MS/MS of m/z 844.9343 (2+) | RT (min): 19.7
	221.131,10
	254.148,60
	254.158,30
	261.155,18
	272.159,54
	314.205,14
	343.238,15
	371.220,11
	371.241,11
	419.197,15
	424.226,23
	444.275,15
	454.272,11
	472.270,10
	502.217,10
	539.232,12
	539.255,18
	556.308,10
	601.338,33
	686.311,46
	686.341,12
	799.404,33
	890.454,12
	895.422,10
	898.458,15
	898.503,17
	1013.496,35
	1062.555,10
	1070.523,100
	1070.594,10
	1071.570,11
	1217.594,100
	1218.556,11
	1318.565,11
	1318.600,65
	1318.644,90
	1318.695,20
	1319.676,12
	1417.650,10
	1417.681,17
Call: GTLVTFGDVLFDYNK
Probability: 0.99
Monoisotopic mass: 1687.8457 Da
Mass error: +4.9 ppm
Bonds covered: 11 of 14
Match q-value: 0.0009
Measured neutral mass: 1687.854 Da
Residues the ladder does not order: G1-L3, N14-K15
Peak labels:
* 1070.52 = y9
* 1217.59 = y10
* 1318.64 = y11
* 254.15 = b3-18
* 272.16 = b3
* 686.31 = y5
* 1013.50 = y8
* 601.34 = b6-18
* 799.40 = y6
* 424.23 = y3
* 539.26 = y4
* 261.16 = y2
* 1417.68 = y12
* 898.46 = y7
* 314.21 = internal TLV
* 890.45 = b9
* 454.27 = b5-18
* 472.27 = b5

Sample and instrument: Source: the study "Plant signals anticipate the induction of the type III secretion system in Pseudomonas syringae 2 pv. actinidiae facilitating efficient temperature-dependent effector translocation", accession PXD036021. The biological material was derived from Pseudomonas syringae. Proteins were digested with trypsin. The experiment used TripleTOF 5600 as its mass spectrometer.